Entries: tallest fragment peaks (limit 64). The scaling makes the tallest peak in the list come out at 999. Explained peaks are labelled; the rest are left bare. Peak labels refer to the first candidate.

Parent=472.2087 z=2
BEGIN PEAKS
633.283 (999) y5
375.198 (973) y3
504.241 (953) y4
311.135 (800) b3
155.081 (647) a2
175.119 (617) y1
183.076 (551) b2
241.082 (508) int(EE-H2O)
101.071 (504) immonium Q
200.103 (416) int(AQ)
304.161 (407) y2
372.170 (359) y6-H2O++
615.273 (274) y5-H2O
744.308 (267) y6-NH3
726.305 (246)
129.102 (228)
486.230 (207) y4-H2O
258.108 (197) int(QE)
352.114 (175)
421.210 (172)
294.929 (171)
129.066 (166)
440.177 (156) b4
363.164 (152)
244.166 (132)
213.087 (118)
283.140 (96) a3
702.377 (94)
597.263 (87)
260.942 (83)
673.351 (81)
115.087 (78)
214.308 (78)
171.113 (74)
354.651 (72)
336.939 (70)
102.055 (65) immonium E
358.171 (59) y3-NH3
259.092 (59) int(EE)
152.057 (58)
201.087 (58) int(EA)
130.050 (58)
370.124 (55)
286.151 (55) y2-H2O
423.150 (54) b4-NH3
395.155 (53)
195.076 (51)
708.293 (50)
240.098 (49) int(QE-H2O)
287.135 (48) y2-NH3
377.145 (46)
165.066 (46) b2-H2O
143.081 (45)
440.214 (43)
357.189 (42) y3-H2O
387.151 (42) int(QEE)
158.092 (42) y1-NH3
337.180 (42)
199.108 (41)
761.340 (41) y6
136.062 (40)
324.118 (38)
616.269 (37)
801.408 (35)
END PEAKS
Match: (pyro)-QAQEEAER (0.99)
PTMs: cyclisation to pyroglutamate on the N-terminus
Calculated monoisotopic mass: 942.4043 Da
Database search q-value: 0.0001
Observed mass: 942.403 Da

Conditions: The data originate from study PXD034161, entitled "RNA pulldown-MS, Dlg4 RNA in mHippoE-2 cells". This one is from Mus musculus. The sample: strain: mHippoE-2; material: hippocampal cell line lysate; extract: RNA pulldown, streptavidin-agarose, biotin elution. Enzymatic digestion was performed using trypsin. Acquired on Q Exactive HF.